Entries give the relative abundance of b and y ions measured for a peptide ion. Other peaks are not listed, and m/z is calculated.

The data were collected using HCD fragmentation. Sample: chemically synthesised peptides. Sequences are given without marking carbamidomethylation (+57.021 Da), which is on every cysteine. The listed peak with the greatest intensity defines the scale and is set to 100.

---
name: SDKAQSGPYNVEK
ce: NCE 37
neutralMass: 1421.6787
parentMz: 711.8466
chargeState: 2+
peakList:
  - [402.198, 100, "b4"]
  - [893.436, 90, "y8"]
  - [1092.532, 63, "y10"]
  - [806.404, 62, "y7"]
  - [276.155, 47, "y2"]
  - [147.113, 46, "y1"]
  - [489.267, 34, "y4"]
  - [749.383, 32, "y6"]
  - [375.224, 29, "y3"]
  - [1021.495, 26, "y9"]
  - [530.257, 25, "b5"]
  - [331.161, 24, "b3"]
  - [1048.469, 24, "b10"]
  - [203.066, 20, "b2"]
  - [674.310, 20, "b7"]
  - [610.817, 17, "y11^2"]
  - [934.427, 10, "b9"]
  - [652.330, 8, "y5"]
  - [1147.538, 7, "b11"]
  - [668.331, 6, "y12^2"]
  - [1220.627, 6, "y11"]

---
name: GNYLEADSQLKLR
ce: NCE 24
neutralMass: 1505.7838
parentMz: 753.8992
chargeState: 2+
peakList:
  - [1059.579, 100, "y9"]
  - [930.537, 86, "y8"]
  - [335.135, 71, "b3"]
  - [586.835, 57, "y10^2"]
  - [668.367, 43, "y11^2"]
  - [744.473, 43, "y6"]
  - [859.500, 43, "y7"]
  - [1172.663, 43, "y10"]
  - [448.219, 29, "b4"]
  - [175.119, 14, "y1"]
  - [288.203, 14, "y2"]
  - [416.298, 14, "y3"]
  - [577.262, 14, "b5"]

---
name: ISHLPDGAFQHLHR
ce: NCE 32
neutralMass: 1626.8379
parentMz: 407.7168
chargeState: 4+
peakList:
  - [338.182, 100, "b3"]
  - [589.297, 71, "y10^2"]
  - [562.321, 63, "y4"]
  - [312.178, 47, "y2"]
  - [175.119, 45, "y1"]
  - [425.262, 43, "y3"]
  - [483.257, 42, "y8^2"]
  - [690.379, 29, "y5"]
  - [540.770, 24, "y9^2"]
  - [419.228, 21, "y6^2"]
  - [837.448, 21, "y6"]
  - [281.664, 17, "y4^2"]
  - [645.839, 14, "y11^2"]
  - [1080.533, 14, "y9"]
  - [965.506, 13, "y8"]
  - [451.266, 11, "b4"]
  - [454.746, 7, "y7^2"]
  - [393.200, 5, "y10^3"]
  - [345.693, 4, "y5^2"]
  - [505.592, 4, "y13^3"]
  - [791.405, 4, "b8"]
  - [908.485, 4, "y7"]
  - [476.581, 3, "y12^3"]
  - [720.367, 3, "b7"]
  - [201.123, 1, "b2"]
  - [1177.586, 1, "y10"]

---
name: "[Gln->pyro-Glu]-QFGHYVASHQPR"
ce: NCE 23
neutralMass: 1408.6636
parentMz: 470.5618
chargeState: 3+
peakList:
  - [479.249, 100, "y8^2"]
  - [400.230, 95, "y3"]
  - [272.172, 76, "y2"]
  - [269.148, 65, "y4^2"]
  - [569.757, 55, "b10^2"]
  - [537.289, 43, "y4"]
  - [505.728, 41, "b9^2"]
  - [715.320, 41, "b6"]
  - [312.664, 39, "y5^2"]
  - [453.188, 39, "b4"]
  - [348.183, 38, "y6^2"]
  - [624.321, 33, "y5"]
  - [786.357, 32, "b7"]
  - [397.717, 29, "y7^2"]
  - [616.251, 29, "b5"]
  - [695.358, 27, "y6"]
  - [576.289, 26, "y10^2"]
  - [873.389, 24, "b8"]
  - [358.164, 9, "b6^2"]
  - [1010.448, 7, "b9"]
  - [547.778, 6, "y9^2"]

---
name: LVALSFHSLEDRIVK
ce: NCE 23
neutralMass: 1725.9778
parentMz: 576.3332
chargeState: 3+
peakList:
  - [757.920, 100, "y13^2"]
  - [213.160, 16, "b2"]
  - [722.401, 11, "y12^2"]
  - [665.859, 10, "y11^2"]
  - [807.454, 9, "y14^2"]
  - [284.197, 4, "b3"]
  - [622.343, 3, "y10^2"]
  - [684.867, 2, "b12^2"]

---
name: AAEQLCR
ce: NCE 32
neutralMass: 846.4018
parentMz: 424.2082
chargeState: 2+
peakList:
  - [705.335, 100, "y5"]
  - [576.292, 78, "y4"]
  - [448.234, 65, "y3"]
  - [143.081, 53, "b2"]
  - [335.150, 48, "y2"]
  - [175.119, 41, "y1"]
  - [776.372, 22, "y6"]
  - [272.124, 7, "b3"]
  - [288.650, 2, "y4^2"]

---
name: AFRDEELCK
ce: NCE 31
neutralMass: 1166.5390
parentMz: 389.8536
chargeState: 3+
peakList:
  - [307.143, 100, "y2"]
  - [548.758, 83, "y8^2"]
  - [549.270, 57, "y4"]
  - [147.113, 49, "y1"]
  - [475.224, 37, "y7^2"]
  - [420.228, 36, "y3"]
  - [619.283, 25, "b5"]
  - [490.241, 19, "b4"]
  - [748.326, 19, "b6"]
  - [375.214, 7, "b3"]
  - [793.340, 5, "y6"]
  - [219.113, 4, "b2"]
  - [245.624, 4, "b4^2"]
  - [210.617, 2, "y3^2"]
  - [188.111, 1, "b3^2"]
  - [861.410, 1, "b7"]

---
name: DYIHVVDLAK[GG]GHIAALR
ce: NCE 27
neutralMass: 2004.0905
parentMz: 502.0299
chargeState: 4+
peakList:
  - [525.812, 100, "y9^2"]
  - [576.341, 74, "y15^3"]
  - [490.293, 62, "y8^2"]
  - [639.867, 50, "y11^2"]
  - [538.646, 44, "y14^3"]
  - [842.404, 34, "b7"]
  - [582.354, 31, "y10^2"]
  - [738.936, 29, "y13^2"]
  - [628.309, 27, "b5"]
  - [430.277, 24, "y4"]
  - [689.402, 23, "y12^2"]
  - [529.241, 18, "b4"]
  - [388.572, 17, "y10^3"]
  - [279.098, 16, "b2"]
  - [737.442, 16, "y7"]
  - [369.224, 13, "y7^2"]
  - [543.361, 11, "y5"]
  - [350.877, 9, "y9^3"]
  - [359.240, 8, "y3"]
  - [727.377, 8, "b6"]
  - [630.695, 7, "y16^3"]
  - [955.488, 7, "b8"]
  - [421.706, 6, "b7^2"]
  - [680.420, 6, "y6"]
  - [175.119, 5, "y1"]
  - [272.184, 3, "y5^2"]
  - [314.658, 3, "b5^2"]
  - [340.714, 3, "y6^2"]
  - [364.192, 3, "b6^2"]
  - [426.914, 3, "y11^3"]
  - [731.875, 3, "b12^2"]
  - [288.203, 2, "y2"]
  - [327.198, 2, "y8^3"]
  - [478.248, 2, "b8^2"]
  - [979.580, 2, "y8"]
  - [459.937, 1, "y12^3"]
  - [807.465, 1, "y14^2"]
  - [1026.526, 1, "b9"]
  - [1050.617, 1, "y9"]

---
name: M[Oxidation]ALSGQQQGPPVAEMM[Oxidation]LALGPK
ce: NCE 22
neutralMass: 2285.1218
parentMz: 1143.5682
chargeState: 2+
peakList:
  - [1426.743, 100, "y14"]
  - [1369.722, 95, "y13"]
  - [860.393, 72, "b8"]
  - [917.415, 72, "b9"]
  - [977.990, 49, "y19^2"]
  - [1076.548, 47, "y10"]
  - [301.187, 42, "y3"]
  - [1034.532, 42, "y20^2"]
  - [1554.802, 33, "y15"]
  - [732.334, 32, "b7"]
  - [604.276, 25, "b6"]
  - [1210.589, 25, "b12"]
  - [414.271, 19, "y4"]
  - [1682.860, 19, "y16"]
  - [934.474, 16, "y18^2"]
  - [1005.511, 16, "y9"]
  - [876.468, 14, "y8"]
  - [485.308, 12, "y5"]
  - [1272.669, 11, "y12"]
  - [1985.949, 11, "b19"]
  - [332.164, 9, "b3"]
  - [1281.626, 9, "b13"]
  - [1410.668, 9, "b14"]
  - [841.934, 7, "y16^2"]
  - [1541.709, 7, "b15"]
  - [1867.940, 7, "y18"]
  - [244.166, 5, "y2"]
  - [419.196, 5, "b4"]
  - [598.392, 5, "y6"]
  - [685.365, 5, "y13^2"]
  - [745.428, 5, "y7"]
  - [1872.865, 5, "b18"]

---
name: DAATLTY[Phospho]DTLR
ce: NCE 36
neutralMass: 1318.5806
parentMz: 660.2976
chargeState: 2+
peakList:
  - [848.355, 100, "y6"]
  - [187.071, 79, "b2"]
  - [961.439, 51, "y7"]
  - [389.251, 32, "y3"]
  - [747.307, 31, "y5"]
  - [258.108, 30, "b3"]
  - [175.119, 27, "y1"]
  - [1062.487, 27, "y8"]
  - [504.278, 12, "y4"]
  - [359.156, 11, "b4"]
  - [288.203, 8, "y2"]
  - [424.681, 8, "y6^2"]
  - [1133.524, 6, "y9"]
  - [481.223, 4, "y7^2"]

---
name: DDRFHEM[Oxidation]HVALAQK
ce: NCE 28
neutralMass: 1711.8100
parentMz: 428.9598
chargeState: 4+
peakList:
  - [542.717, 100, "b8^2"]
  - [530.330, 56, "y5"]
  - [459.293, 51, "y4"]
  - [627.770, 34, "b10^2"]
  - [418.849, 28, "b10^3"]
  - [346.208, 26, "y3"]
  - [147.113, 24, "y1"]
  - [592.251, 21, "b9^2"]
  - [362.147, 19, "b8^3"]
  - [395.170, 19, "b9^3"]
  - [684.312, 13, "b11^2"]
  - [719.830, 9, "b12^2"]
  - [275.171, 6, "y2"]
  - [474.187, 6, "b7^2"]
  - [947.368, 6, "b7"]
  - [230.150, 4, "y4^2"]
  - [315.203, 4, "y6^2"]
  - [336.148, 4, "b5^2"]
  - [456.544, 4, "b11^3"]
  - [480.223, 4, "b12^3"]
  - [521.771, 4, "y9^2"]
  - [590.301, 4, "y10^2"]
  - [671.290, 4, "b5"]
  - [800.332, 3, "b6"]
  - [387.162, 1, "b3"]